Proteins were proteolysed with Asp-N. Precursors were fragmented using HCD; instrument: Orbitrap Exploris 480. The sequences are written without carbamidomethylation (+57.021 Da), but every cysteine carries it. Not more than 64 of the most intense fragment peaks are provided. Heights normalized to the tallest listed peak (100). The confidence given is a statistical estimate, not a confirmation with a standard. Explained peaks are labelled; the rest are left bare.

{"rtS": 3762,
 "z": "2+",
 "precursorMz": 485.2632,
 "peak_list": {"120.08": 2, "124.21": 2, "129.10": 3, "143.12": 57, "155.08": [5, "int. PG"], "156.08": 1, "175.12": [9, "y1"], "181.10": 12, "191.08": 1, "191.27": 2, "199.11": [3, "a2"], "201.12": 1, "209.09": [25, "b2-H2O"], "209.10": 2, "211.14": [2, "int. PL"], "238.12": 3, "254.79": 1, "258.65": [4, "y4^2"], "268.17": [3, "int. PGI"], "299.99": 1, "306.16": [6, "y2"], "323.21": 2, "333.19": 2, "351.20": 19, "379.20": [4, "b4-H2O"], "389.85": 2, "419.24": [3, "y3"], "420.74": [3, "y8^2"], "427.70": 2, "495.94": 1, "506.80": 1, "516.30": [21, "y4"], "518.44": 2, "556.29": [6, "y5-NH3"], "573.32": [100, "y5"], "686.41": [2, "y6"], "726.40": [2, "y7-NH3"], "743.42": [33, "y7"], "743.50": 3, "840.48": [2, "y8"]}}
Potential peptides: {"EPGIGPLMR": "secure, 99%"}
Mods: none | Chemical formula: C42H72N12O12S | Share of listed intensity explained: 65% | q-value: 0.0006 | Neutral mass: 968.512 Da | Specificity: one end was not made by the enzyme